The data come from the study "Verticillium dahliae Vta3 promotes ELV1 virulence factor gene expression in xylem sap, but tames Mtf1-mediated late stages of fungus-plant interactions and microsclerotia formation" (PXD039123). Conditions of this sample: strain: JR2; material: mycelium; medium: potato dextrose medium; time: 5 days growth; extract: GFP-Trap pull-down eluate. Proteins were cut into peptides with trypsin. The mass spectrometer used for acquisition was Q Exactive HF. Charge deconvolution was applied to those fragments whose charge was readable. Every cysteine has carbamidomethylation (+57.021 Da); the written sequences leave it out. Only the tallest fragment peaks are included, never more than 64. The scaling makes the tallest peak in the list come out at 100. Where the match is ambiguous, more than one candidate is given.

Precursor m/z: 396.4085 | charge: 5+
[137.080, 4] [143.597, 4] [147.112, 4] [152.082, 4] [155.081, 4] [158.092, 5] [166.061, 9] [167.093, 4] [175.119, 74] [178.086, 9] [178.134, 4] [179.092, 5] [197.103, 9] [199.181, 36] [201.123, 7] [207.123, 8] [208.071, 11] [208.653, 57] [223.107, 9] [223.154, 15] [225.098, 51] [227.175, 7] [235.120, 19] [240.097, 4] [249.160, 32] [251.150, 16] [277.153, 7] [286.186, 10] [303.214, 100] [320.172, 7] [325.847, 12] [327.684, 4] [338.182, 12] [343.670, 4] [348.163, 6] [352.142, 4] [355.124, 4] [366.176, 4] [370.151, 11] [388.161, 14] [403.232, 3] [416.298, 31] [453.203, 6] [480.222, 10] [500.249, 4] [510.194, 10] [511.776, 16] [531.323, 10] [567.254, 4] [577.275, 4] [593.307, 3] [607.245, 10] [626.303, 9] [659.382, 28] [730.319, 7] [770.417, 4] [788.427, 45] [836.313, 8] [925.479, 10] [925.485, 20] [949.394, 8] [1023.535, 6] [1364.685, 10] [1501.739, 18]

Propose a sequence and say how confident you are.
ILYSHLDNPHEQDIKR (prob. 0.99)

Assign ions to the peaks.
y1 175.119, y2 303.214, y3 416.298, y3^2 208.653, y4 531.323, y5 659.382, y6 788.427, y7 925.485, y8^2 511.776, y10^2 626.303, y11 1364.685, y12 1501.739, b2 227.175, y1-NH3 158.092, y2-NH3 286.186, y2-NH3^2 143.597, y6-H2O 770.417, a2 199.181, int SH-CO 197.103, int PH-CO 207.123, int HL-CO 223.154, int SH 225.098, int PH 235.120, int LY-CO 249.160, int HL 251.150, int LY 277.153, int SHL-H2O 320.172, int SHL 338.182, int HLD 366.176, int YSH-H2O 370.151, int YSH 388.161, int HLDN 480.222, int HEQD 510.194, int PHEQD 607.245

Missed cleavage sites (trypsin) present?
The count is 1, after K15.

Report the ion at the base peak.
m/z 303.214, ion y2, the last 2 residues (KR), charge 1+.

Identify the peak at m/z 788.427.
Ion: y6. m/z: 788.427. Corresponds to the last 6 residues (EQDIKR), charge 1+.

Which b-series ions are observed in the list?
b2.